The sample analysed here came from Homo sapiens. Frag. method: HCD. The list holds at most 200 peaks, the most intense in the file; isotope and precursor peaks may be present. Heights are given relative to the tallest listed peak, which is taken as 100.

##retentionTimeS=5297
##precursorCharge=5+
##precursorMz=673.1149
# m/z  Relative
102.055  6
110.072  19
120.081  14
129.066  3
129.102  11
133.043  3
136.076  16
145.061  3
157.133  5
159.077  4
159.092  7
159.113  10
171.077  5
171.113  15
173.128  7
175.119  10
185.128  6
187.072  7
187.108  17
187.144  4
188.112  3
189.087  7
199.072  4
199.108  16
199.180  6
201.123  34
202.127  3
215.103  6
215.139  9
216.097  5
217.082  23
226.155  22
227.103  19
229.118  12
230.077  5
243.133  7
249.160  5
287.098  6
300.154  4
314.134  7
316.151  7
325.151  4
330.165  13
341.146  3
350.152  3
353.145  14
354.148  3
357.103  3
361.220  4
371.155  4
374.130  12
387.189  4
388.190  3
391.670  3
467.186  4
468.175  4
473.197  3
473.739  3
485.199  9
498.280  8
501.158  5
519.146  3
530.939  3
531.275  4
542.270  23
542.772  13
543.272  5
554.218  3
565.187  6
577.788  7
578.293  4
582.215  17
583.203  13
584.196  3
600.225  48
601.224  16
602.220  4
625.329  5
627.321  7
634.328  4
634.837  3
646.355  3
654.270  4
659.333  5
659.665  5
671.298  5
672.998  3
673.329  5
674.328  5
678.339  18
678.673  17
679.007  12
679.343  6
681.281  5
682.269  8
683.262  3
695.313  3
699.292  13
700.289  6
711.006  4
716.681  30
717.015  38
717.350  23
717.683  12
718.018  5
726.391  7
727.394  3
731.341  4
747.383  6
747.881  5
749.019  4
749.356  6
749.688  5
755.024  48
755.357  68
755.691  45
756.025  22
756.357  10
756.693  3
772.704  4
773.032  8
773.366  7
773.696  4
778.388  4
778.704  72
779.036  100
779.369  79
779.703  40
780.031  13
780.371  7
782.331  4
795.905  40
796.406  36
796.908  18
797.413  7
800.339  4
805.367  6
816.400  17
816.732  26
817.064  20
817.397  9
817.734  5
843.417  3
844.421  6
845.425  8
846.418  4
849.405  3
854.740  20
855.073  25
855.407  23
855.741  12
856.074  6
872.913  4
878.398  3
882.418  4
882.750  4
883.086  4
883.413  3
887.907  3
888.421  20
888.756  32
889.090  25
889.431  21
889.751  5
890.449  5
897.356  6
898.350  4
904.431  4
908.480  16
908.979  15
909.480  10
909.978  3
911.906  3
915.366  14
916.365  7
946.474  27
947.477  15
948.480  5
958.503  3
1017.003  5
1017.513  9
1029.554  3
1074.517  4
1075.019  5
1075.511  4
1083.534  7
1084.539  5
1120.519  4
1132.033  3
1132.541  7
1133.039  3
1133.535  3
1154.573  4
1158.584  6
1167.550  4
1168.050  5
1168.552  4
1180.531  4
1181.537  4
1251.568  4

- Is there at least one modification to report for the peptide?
  Yes, it carries carbamidomethylation on C8 and carbamidomethylation on C14.

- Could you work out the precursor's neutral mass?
  3360.538 Da, obtained as 5 × (m/z − 1.00728).

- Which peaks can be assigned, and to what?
  - 175.12: y1
- 361.22: y3
- 498.28: y4
- 627.32: y5
- 726.39: y6
- 946.47: y8
- 473.74: y8^2
- 1083.53: y9
- 542.27: y9^2
- 1154.57: y10
- 577.79: y10^2
- 634.33: y11^2
- 747.38: y13^2
- 795.91: y14^2
- 530.94: y14^3
- 908.48: y16^2
- 659.33: y17^3
- 1017.00: y18^2
- 678.34: y18^3
- 1074.52: y19^2
- 716.68: y19^3
- 1132.03: y20^2
- 755.02: y20^3
- 1167.55: y21^2
- 778.70: y21^3
- 625.33: y11-18^2
- 129.10: a2
- 102.06: imm. E
- 110.07: imm. H
- 133.04: imm. C(cam)
- 136.08: imm. Y
- 531.28: y14^3 13C
- 542.77: y9^2 13C
- 543.27: y9^2 13C2
- 578.29: y10^2 13C
- 659.67: y17^3 13C
- 678.67: y18^3 13C
- 679.01: y18^3 13C2
- 679.34: y18^3 13C3
- 717.02: y19^3 13C
- 717.35: y19^3 13C2
- 717.68: y19^3 13C3
- 727.39: y6 13C
- 747.88: y13^2 13C
- 755.36: y20^3 13C
- 755.69: y20^3 13C2
- 756.03: y20^3 13C3
- 779.04: y21^3 13C
- 779.37: y21^3 13C2
- 779.70: y21^3 13C3
- 796.41: y14^2 13C
- 796.91: y14^2 13C2
- 797.41: y14^2 13C3
- 908.98: y16^2 13C
- 909.48: y16^2 13C2
- 909.98: y16^2 13C3
- 947.48: y8 13C
- 948.48: y8 13C2
- 1017.51: y18^2 13C
- 1075.02: y19^2 13C
- 1075.51: y19^2 13C2
- 1084.54: y9 13C
- 1132.54: y20^2 13C
- 1133.04: y20^2 13C2
- 1133.54: y20^2 13C3
- 1168.05: y21^2 13C
- 1168.55: y21^2 13C2

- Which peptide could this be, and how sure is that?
  * VGDKLPEC[Carbamidomethyl]EADDGC[Carbamidomethyl]PKPPEIAHGYVEHSVR	99%

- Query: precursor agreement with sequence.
  With a calculated m/z of 673.1173, the error comes to -3.6 ppm.

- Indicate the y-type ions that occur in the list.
  y1, y3, y4, y5, y6, y8, y9, y10, y11, y13, y14, y16, y17, y18, y19, y20 and y21.

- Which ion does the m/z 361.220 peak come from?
  That peak, m/z 361.220, is y3: the last 3 residues (SVR), charge 1+.

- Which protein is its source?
  Haptoglobin (HP, P00738), residues 79 to 108.